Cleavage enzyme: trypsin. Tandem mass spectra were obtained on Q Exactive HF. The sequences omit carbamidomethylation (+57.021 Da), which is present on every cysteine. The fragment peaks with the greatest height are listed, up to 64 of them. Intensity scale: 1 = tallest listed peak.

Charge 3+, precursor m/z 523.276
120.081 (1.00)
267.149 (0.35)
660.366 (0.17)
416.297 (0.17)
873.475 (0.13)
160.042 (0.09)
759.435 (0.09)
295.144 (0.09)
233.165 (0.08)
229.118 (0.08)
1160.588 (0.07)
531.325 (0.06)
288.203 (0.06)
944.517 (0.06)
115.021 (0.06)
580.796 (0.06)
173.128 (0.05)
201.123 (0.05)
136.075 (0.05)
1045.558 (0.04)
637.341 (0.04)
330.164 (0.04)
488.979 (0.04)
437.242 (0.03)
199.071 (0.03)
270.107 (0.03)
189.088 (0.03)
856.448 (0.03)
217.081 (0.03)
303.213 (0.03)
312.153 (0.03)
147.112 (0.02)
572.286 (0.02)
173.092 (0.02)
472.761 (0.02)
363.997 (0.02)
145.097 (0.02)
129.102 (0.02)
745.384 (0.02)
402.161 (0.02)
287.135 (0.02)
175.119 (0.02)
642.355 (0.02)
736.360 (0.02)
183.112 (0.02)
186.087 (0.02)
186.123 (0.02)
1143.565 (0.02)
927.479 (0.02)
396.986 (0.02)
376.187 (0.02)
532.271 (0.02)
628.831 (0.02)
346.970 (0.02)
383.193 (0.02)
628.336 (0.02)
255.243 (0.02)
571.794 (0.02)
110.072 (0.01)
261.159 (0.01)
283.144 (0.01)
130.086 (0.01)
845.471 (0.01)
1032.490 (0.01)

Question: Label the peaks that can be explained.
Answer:
| m/z | ion |
|---|---|
| 120.081 | Imm-F |
| 267.149 | a2+ |
| 660.366 | y5+ |
| 416.297 | y3+ |
| 873.475 | y7+ |
| 759.435 | y6+ |
| 295.144 | b2+ |
| 233.165 | int. FI-CO |
| 229.118 | int. ID |
| 1160.588 | y10+ |
| 944.517 | y8+ |
| 580.796 | y10++ |
| 201.123 | int. ID-CO |
| 1045.558 | y9+ |
| 637.341 | y11++ |
| 330.164 | int. IDT |
| 437.242 | y7++ |
| 199.071 | int. DT-H2O |
| 189.088 | int. DT-CO |
| 856.448 | y7-NH3+ |
| 217.081 | int. DT |
| 303.213 | y2+ |
| 312.153 | int. IDT-H2O |
| 147.112 | y1+ |
| 572.286 | y10-NH3++ |
| 173.092 | int. TA |
| 472.761 | y8++ |
| 145.097 | int. TA-CO |
| 129.102 | y1-H2O+ |
| 402.161 | int. DTAN |
| 287.135 | int. TAN |
| 642.355 | y5-H2O+ |
| 186.087 | int. AN |
| 1143.565 | y10-NH3+ |
| 927.479 | y8-NH3+ |
| 376.187 | int. FID |
| 628.831 | y11-NH3++ |
| 628.336 | y11-H2O++ |
| 571.794 | y10-H2O++ |
| 261.159 | int. FI |
| 130.086 | y1-NH3+ |

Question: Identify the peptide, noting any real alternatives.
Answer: FFIDTANVDEIRK (confidence 95%)

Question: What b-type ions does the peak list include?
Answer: b2.